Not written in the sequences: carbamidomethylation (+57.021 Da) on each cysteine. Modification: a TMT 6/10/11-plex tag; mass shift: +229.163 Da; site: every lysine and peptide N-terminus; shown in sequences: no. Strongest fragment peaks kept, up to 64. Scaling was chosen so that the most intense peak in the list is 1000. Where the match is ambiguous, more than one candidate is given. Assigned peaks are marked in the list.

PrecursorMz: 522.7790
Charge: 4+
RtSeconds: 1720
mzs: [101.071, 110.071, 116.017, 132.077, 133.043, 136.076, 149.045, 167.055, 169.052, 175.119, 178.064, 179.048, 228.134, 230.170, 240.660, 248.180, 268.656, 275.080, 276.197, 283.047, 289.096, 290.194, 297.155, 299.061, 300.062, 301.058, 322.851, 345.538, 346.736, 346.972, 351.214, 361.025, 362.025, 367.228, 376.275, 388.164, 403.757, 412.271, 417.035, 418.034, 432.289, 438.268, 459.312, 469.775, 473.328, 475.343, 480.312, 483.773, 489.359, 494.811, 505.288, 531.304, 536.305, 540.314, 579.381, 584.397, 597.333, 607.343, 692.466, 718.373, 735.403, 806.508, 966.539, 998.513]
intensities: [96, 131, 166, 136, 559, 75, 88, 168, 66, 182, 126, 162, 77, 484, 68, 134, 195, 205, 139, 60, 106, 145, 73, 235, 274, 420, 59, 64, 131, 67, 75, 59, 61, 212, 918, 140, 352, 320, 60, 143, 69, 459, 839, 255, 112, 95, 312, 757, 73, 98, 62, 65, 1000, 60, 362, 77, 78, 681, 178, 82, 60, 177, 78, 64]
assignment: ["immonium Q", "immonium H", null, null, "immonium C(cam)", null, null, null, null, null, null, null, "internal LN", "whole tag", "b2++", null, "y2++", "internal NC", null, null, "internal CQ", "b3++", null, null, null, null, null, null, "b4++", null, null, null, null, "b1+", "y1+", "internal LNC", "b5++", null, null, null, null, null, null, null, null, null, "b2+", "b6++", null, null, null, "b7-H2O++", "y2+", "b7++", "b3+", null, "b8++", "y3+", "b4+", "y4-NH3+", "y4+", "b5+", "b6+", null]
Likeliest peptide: HLVLNCINCQACK (99%)
Calculated monoisotopic mass: 2087.0844 Da | Precursor mass error: +1.2 ppm | Intensity explained: 58% | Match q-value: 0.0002 | Precursor neutral mass: 2087.087 Da | Stretches of unproven order: none

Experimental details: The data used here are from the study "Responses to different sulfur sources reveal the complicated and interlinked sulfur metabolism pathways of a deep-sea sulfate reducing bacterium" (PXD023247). Source species: Oceanidesulfovibrio marinus. Recorded for this sample: run type: fraction series; strain: CS1; material: cells. Digestion enzyme: trypsin. Tandem mass spectra were obtained on Q Exactive Plus by means of HCD fragmentation.